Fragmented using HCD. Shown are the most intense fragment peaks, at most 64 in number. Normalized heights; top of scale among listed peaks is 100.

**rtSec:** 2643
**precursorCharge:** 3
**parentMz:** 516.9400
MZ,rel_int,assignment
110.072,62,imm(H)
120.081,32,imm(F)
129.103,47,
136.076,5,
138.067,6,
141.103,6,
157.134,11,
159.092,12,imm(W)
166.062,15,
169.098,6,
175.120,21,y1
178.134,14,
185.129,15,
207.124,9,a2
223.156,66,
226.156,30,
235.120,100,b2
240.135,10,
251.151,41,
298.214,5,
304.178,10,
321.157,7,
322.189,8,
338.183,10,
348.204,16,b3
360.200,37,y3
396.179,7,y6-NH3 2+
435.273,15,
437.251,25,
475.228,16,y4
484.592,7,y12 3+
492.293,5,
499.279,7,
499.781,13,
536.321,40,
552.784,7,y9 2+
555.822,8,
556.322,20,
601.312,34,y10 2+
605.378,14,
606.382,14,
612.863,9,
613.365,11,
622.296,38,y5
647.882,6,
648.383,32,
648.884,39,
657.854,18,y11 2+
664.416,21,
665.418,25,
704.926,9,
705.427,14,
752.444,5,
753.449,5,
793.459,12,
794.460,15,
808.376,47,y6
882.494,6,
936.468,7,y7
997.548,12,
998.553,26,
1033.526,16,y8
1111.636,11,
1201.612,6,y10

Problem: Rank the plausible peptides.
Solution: PHLPAPKWFDGQR 0.99